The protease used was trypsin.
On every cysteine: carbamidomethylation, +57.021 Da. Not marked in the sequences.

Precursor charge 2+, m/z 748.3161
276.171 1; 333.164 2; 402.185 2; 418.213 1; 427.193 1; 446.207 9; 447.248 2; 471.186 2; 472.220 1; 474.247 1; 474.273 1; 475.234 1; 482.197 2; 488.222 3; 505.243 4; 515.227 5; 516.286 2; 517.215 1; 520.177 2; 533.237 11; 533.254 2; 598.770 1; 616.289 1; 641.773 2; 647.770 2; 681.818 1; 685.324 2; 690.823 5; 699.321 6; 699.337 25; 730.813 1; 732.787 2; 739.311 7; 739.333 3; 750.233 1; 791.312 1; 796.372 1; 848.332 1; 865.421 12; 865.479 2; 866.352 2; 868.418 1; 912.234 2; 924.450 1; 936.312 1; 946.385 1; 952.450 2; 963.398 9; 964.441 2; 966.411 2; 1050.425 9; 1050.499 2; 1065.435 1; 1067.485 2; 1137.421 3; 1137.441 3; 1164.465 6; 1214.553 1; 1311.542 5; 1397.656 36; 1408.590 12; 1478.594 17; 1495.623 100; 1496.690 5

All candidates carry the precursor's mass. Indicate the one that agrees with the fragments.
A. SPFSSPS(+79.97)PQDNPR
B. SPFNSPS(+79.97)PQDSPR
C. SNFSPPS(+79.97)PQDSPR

Choice B (SPFNSPS(+79.97)PQDSPR). Ion matches (b and y): 3 for A, 11 for B and 8 for C.

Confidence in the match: confident
Assigned peaks: y6 (699.337), y7 (866.352), y8 (963.398), y8++ (482.197), y9 (1050.425), y10 (1164.465), y11 (1311.542), y12 (1408.590), b4 (446.207), b5 (533.237), b10 (1137.421), y7-H2O (848.332), y8-H3PO4 (865.421), y8-NH3 (946.385), y9-H3PO4 (952.450), y11-NH3++ (647.770), b5-H2O (515.227), b8-H3PO4 (796.372), a5 (505.243), precursor-H3PO4++ (699.321), precursor-H2O++ (739.311), precursor (1495.623)